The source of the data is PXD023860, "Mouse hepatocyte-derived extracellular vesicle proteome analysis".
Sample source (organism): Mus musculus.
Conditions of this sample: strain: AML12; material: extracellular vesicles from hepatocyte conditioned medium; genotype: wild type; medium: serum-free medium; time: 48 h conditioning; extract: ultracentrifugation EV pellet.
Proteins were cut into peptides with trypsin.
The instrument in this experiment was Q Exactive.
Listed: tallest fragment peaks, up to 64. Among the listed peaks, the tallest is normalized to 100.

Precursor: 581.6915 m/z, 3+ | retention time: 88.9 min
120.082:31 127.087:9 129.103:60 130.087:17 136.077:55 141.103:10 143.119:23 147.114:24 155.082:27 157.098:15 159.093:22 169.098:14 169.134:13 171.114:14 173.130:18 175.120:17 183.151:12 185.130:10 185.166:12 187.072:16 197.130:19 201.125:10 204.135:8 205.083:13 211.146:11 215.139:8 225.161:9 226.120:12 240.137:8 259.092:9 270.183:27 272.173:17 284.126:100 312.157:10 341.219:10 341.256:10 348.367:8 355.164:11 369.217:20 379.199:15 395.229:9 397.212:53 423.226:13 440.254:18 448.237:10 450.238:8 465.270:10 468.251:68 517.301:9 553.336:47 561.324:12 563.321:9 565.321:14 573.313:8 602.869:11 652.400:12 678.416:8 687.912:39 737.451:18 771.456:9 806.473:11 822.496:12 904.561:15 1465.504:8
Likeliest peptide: VGLVAVDK(+57.02)GVFVLNKK
Posterior probability: 25%
Runners-up: VGLVAVD(+57.02)KGVFVLNKK (prob. 5%); VGLVAVDKGVFVLNK(+57.02)K (prob. 5%); another sequence or form (prob. 65%)
Localization is not certain.
Matched peaks (top candidate):
m/z 147.114: y1
m/z 904.561: y8
m/z 602.869: y10++
m/z 652.400: y11++
m/z 687.912: y12++
m/z 737.451: y13++
m/z 822.496: y15++
m/z 157.098: b2
m/z 270.183: b3
m/z 130.087: y1-NH3
m/z 440.254: b9-NH3++
m/z 563.321: b11-NH3++
m/z 129.103: a2
m/z 341.219: internal GLVA
m/z 120.082: immonium F